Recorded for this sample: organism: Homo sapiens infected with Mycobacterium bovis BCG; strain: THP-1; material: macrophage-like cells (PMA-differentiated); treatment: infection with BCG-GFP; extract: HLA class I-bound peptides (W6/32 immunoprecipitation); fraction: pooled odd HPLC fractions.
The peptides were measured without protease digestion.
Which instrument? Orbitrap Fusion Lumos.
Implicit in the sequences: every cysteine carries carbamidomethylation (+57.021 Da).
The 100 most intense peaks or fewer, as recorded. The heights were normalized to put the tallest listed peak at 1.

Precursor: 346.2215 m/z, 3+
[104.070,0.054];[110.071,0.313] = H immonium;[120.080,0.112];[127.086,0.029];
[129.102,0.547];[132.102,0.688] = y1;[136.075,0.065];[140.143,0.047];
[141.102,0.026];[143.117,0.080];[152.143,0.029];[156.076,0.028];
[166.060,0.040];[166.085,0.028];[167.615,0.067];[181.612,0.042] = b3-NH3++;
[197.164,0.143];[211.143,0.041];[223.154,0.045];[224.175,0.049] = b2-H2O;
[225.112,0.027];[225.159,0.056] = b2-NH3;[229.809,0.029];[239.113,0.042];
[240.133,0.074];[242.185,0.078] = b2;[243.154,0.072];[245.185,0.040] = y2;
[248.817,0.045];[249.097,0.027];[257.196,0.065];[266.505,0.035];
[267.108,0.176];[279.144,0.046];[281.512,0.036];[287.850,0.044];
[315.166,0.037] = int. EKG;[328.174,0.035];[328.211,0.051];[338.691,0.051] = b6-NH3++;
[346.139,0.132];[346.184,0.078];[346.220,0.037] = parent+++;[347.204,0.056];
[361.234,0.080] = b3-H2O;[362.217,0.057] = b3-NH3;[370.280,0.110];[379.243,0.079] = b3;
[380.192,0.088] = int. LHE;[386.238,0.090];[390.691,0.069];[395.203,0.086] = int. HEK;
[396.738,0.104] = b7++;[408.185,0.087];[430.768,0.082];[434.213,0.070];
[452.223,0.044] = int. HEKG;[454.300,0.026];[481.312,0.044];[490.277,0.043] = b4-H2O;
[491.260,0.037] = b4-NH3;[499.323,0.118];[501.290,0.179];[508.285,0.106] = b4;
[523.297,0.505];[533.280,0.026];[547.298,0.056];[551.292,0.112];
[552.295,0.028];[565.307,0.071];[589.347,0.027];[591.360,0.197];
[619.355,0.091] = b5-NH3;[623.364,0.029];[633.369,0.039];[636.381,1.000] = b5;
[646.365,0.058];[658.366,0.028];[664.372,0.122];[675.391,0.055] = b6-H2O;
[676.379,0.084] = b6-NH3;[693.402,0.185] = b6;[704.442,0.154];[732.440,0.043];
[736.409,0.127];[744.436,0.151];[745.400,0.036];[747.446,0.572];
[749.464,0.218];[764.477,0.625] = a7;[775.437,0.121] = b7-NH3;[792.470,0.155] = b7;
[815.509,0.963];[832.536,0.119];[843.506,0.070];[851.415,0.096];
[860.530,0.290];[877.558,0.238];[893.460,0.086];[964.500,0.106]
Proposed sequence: KLHEKGVLL
Assignment confidence: confident
Intensity explained: 36%
Neutral mass: 1035.643 Da